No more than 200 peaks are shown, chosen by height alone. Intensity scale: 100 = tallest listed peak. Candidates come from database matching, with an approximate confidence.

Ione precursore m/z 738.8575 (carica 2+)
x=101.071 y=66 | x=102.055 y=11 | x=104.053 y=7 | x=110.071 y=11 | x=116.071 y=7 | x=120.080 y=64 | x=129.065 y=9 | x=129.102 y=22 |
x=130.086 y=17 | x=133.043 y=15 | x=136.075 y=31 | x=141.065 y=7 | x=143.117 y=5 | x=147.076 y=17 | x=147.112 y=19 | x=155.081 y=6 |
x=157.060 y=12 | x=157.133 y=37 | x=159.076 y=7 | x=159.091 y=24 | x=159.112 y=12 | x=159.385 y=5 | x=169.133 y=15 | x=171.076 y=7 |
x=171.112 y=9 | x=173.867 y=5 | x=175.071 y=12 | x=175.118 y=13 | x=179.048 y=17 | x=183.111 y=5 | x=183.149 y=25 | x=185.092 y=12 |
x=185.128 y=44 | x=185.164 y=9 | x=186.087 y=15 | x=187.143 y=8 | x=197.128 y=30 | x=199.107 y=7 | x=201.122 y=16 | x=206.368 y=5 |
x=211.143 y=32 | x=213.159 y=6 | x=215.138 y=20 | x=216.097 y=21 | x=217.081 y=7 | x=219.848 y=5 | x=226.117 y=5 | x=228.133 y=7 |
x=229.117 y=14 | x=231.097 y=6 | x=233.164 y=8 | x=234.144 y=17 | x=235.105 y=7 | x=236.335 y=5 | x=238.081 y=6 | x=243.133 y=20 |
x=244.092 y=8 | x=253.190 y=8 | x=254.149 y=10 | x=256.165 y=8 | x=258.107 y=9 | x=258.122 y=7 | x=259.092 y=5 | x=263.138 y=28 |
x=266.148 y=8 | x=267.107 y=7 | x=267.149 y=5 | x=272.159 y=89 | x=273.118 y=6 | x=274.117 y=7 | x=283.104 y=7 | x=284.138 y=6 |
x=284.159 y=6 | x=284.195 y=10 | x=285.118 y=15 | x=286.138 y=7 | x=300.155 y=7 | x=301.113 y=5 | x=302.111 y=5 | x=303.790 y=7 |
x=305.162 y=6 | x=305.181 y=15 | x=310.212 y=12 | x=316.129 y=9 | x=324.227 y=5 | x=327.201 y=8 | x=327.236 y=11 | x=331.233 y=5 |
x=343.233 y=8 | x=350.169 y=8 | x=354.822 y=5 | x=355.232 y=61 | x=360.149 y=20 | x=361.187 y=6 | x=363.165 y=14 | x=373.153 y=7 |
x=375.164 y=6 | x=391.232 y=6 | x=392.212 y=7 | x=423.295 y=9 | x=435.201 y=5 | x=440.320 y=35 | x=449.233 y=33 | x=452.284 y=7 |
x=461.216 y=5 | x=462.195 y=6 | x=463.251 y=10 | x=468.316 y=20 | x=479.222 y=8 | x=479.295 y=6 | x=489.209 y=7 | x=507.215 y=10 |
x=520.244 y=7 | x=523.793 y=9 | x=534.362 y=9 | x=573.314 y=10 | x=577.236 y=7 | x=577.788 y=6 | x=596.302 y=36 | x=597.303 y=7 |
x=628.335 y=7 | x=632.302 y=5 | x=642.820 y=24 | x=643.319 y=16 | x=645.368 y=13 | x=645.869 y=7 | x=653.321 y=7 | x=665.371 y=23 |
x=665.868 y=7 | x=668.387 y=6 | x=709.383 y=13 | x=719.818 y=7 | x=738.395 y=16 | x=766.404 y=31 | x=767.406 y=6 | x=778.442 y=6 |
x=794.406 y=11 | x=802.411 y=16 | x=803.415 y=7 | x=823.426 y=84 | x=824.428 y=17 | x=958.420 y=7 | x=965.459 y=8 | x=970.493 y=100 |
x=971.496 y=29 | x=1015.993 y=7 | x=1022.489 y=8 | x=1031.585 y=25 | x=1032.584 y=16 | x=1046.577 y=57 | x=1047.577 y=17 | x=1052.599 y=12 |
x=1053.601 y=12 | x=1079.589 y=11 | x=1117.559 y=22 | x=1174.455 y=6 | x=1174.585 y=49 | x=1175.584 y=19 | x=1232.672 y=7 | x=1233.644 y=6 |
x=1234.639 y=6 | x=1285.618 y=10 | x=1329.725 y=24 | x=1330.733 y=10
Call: SSQGFFGGLFGSASK
Certainty: 99%
Not ruled out: -
Elemental formula: C67H97N17O21
Error: -2.7 ppm
Share of listed intensity explained: 36%
Bonds covered: 13 of 14
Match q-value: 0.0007
Protein: Alpha-soluble NSF attachment protein-like (LOC116298444, A0A6P8IBE6)
Measured neutral mass: 1475.700 Da
Assigned peaks: 101.071 = imm. Q, 120.080 = imm. F, 129.102 = y1-H2O, 130.086 = y1-NH3, 147.076 = a2, 147.112 = y1, 157.060 = b2-H2O, 175.071 = b2, 216.097 = internal-GSA, 228.133 = internal-GGL, 234.144 = y2, 273.118 = internal-SQG, 285.118 = b3-H2O, 305.181 = y3, 360.149 = b4, 363.165 = internal-FGSA, 392.212 = y4, 449.233 = y5, 479.222 = a5, 489.209 = b5-H2O, 507.215 = b5, 596.302 = y6, 597.303 = y6+i, 642.820 = y13-H2O(2+), 643.319 = y13-H2O(2+)+i, 709.383 = y7, 766.404 = y8, 767.406 = y8+i, 823.426 = y9, 824.428 = y9+i, 970.493 = y10, 971.496 = y10+i, 1117.559 = y11, 1174.585 = y12, 1175.584 = y12+i, 1285.618 = y13-NH3

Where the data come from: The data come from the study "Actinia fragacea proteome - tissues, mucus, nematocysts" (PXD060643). The sample analysed here came from Actinia fragacea. Conditions of this sample: extract: SDT buffer protein extract, trypsin digest. Digestion: trypsin. Instrument: Q Exactive HF; fragmentation: HCD.